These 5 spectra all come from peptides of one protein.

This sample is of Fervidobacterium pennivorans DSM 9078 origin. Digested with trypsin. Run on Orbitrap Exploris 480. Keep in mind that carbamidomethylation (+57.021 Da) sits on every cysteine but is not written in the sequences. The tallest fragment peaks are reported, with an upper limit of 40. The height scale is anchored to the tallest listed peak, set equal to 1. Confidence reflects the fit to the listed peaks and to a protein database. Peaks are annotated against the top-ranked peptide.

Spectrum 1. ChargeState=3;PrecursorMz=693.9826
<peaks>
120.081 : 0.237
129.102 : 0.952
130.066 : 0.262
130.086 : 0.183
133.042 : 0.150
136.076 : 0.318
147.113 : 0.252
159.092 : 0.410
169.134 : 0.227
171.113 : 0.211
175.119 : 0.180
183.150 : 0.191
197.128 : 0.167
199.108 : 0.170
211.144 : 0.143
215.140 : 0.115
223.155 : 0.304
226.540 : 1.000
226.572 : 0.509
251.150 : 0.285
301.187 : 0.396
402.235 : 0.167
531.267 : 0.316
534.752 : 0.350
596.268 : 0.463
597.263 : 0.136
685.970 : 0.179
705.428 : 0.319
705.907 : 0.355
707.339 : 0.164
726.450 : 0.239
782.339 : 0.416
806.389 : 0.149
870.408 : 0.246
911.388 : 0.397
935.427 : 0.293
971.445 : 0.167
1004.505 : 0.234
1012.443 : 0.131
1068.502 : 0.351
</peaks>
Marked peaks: y1-H2O 129.10; y1-NH3 130.09; Imm-Y 136.08; y1 147.11; Imm-W 159.09; a2 223.16; b2 251.15; y10(2+) 534.75; b5 596.27; y7 707.34; b6 782.34; y8 870.41; b7 911.39; y9 971.45; y10-CH4SO 1004.51; b8 1012.44; y10 1068.50
Top candidate: HISEEWETPTYM(ox)AAEAAK
Confidence: almost certain, 99%
Not ruled out: none

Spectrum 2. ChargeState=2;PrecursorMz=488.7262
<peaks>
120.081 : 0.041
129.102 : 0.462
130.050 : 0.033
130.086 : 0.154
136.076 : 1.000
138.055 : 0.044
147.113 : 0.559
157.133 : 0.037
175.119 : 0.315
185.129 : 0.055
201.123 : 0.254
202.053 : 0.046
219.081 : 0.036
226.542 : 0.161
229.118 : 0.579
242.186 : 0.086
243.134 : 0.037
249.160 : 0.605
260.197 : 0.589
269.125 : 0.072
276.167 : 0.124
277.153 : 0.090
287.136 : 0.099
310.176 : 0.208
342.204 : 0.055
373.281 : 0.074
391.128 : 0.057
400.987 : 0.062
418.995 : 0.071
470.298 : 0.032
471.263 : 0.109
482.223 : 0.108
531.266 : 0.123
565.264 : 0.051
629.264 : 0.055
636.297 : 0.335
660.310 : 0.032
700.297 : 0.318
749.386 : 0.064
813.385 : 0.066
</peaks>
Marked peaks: y1-H2O 129.10; y1-NH3 130.09; Imm-Y 136.08; y1 147.11; int IA-CO 157.13; int IA 185.13; int AM(ox) 219.08; a2 249.16; b2 277.15; y2 310.18; int AM(ox)GD 391.13; y4 482.22; y5-CH4SO 565.26; y5 629.26; y6-CH4SO 636.30; y6 700.30; y7-CH4SO 749.39; y7 813.39
Top candidate: YIAM(ox)GDYK
Confidence: almost certain, 99%
Not ruled out: none

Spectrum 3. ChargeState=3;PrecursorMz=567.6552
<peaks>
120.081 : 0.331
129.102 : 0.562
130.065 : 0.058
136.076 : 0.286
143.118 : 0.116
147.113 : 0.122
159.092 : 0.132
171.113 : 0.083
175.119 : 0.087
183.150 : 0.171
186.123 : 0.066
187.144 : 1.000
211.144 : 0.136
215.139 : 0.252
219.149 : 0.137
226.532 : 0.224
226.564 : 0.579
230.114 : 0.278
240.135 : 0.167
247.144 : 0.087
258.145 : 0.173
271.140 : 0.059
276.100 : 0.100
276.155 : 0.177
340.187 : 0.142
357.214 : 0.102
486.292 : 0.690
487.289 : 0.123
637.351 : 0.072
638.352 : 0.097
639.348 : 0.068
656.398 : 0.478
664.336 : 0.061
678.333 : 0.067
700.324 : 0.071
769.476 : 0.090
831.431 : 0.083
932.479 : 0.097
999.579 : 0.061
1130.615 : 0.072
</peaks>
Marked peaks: y1-H2O 129.10; int LG-CO 143.12; y1 147.11; int LG 171.11; int LP-CO 183.15; a2 187.14; int LP 211.14; b2 215.14; y2-H2O 258.15; y2 276.16; int PIE 340.19; int EKV 357.21; y4 486.29; y6 656.40; y7 769.48; b7 831.43; b8 932.48; y9 999.58; y10 1130.62
Top candidate: TIEKVMETLGLPIEK
Confidence: almost certain, 99%
Not ruled out: none

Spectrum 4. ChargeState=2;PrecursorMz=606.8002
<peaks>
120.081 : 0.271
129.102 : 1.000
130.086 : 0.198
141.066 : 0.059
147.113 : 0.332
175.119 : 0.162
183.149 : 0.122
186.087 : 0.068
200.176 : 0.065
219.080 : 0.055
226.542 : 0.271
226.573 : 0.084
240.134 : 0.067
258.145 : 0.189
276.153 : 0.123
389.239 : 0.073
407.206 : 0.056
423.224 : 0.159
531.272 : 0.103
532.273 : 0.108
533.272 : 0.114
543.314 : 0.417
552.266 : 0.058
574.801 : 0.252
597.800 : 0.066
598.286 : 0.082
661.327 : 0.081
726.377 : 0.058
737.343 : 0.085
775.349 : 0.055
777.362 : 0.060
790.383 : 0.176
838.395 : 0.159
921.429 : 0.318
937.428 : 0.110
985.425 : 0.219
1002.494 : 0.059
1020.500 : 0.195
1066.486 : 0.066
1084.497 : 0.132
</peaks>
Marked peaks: Imm-F 120.08; y1-H2O 129.10; y1-NH3 130.09; y1 147.11; int NA 186.09; a2 200.18; y2-H2O 258.15; y2 276.15; y3 423.22; y4 552.27; parent-CH4SO(2+) 574.80; parent-H2O(2+) 597.80; parent-NH3(2+) 598.29; b6 661.33; b7-CH4SO 726.38; y6 737.34; b7 790.38; y7 838.40; y8-CH4SO 921.43; b8 937.43; y8 985.43; b9-CH4SO 1002.49; y9-CH4SO 1020.50; b9 1066.49; y9 1084.50
Top candidate: KVM(ox)TNAEFEK
Confidence: almost certain, 99%
Not ruled out: none

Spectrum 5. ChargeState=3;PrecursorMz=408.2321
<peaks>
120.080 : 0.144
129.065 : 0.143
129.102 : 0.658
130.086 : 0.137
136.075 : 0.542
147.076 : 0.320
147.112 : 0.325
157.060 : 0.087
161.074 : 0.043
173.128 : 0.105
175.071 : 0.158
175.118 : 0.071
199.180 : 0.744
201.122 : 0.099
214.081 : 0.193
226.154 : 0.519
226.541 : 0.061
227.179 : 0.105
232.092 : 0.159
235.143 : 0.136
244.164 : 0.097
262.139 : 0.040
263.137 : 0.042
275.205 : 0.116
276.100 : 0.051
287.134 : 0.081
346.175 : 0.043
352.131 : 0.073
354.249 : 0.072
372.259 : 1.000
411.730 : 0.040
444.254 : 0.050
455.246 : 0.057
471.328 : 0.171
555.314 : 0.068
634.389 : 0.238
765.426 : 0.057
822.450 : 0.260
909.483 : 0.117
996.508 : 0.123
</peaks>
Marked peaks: y1-H2O 129.10; y1-NH3 130.09; Imm-Y 136.08; int SS-CO 147.08; y1 147.11; int SS-H2O 157.06; int IS-CO 173.13; int SS 175.07; a2 199.18; int IS 201.12; int SSG-H2O 214.08; int PK 226.15; b2 227.18; int SSG 232.09; int YV-CO 235.14; int YV 263.14; y2 275.21; int SGM 276.10; int GMY 352.13; y3-H2O 354.25; y3 372.26; y7(2+) 411.73; y8(2+) 455.25; y4 471.33; y5 634.39; y6 765.43; y7 822.45; y8 909.48; y9 996.51
Top candidate: IISSGMYVPKK
Confidence: almost certain, 99%
Not ruled out: none

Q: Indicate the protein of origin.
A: 3-oxoacyl-(Acyl-carrier-protein) synthase III (Ferpe_0636, H9UB72).

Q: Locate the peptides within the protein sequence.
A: IISSGMYVPKK (6-16), KVMTNAEFEK (16-25), HISEEWETPTYMAAEAAK (45-62), YIAMGDYK (129-136), TIEKVMETLGLPIEK (258-272).

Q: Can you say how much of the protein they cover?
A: 61/327 residues (19%).